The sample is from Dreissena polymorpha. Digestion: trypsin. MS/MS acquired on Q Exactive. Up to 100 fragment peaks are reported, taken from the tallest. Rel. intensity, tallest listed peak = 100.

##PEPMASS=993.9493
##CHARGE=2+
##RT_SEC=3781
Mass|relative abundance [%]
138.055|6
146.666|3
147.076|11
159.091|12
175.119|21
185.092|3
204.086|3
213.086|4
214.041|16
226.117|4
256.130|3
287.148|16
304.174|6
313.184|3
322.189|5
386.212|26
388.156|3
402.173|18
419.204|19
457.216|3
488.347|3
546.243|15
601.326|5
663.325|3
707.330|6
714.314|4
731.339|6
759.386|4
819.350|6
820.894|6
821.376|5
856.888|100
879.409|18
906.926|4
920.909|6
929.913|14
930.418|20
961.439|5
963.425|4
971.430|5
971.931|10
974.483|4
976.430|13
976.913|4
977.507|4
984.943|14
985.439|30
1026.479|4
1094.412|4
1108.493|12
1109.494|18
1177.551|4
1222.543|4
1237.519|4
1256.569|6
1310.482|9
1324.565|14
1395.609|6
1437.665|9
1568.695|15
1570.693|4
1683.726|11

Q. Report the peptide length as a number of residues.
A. Length: 17 residues.

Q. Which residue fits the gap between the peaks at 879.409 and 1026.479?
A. Observed difference: 147.070. Matching residue: phenylalanine (F). Residue mass: 147.068.

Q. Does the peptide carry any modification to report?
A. None to report.

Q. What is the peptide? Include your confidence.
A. FRDMLSEFTERGQDGAQ
Probability correct: 99%

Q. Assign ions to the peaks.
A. b(14)++ = 856.888, p-NH3++ = 985.439, b(3)+ = 419.204, b(9)-H2O+ = 1109.494, b(7)+ = 879.409, b(3)-NH3+ = 402.173, b(2)-NH3+ = 287.148, y(14)+ = 1568.695, y(10)-NH3++ = 546.243, y(12)+ = 1324.565, p-H2O++ = 984.943, y(10)+ = 1108.493, y(1)+ = 147.076, y(15)+ = 1683.726, y(13)+ = 1437.665, b(16)++ = 920.909, b(10)+ = 1256.569, y(7)+ = 731.339, b(11)-NH3+ = 1395.609, b(2)+ = 304.174, y(9)+ = 961.439, b(8)+ = 1026.479, y(7)-NH3+ = 714.314, internal RGQD = 457.216, b(5)+ = 663.325